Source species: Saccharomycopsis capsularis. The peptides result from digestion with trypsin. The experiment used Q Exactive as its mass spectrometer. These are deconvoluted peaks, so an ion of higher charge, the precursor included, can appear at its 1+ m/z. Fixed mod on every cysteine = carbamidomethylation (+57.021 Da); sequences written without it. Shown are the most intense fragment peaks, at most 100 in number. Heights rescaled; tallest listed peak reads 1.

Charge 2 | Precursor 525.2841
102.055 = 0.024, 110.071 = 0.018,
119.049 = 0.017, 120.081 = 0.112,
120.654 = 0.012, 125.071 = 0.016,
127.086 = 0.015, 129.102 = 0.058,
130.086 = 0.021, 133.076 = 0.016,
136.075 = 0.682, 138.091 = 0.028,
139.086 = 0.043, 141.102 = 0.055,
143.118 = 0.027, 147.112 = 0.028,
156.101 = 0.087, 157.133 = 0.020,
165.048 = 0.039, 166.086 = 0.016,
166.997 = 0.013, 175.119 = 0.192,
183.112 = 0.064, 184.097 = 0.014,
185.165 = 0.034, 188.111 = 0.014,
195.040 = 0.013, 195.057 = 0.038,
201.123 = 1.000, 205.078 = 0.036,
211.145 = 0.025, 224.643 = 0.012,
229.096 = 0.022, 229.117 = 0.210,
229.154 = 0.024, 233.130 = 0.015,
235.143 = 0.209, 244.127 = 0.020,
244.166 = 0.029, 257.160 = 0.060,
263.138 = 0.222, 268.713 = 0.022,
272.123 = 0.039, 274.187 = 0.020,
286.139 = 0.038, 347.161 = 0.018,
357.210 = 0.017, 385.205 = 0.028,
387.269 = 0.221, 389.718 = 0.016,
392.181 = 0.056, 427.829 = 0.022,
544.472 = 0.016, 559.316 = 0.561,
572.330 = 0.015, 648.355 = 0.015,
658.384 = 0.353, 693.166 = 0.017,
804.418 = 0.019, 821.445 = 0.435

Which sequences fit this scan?
DIYVGDIVR
Assignment confidence: 99%

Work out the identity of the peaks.
136.075,immonium Y
175.119,y1
201.123,a2
229.117,b2
235.143,YV-28 internal
257.160,y2-17
263.138,YV internal
272.123,VGD internal
274.187,y2
286.139,GDI internal
385.205,VGDI internal
387.269,y3
392.181,b3
559.316,y5
658.384,y6
804.418,y7-17
821.445,y7

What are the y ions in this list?
y1, y2, y3, y5, y6 and y7.

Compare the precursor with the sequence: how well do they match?
Calc. m/z 525.2849, error -1.6 ppm.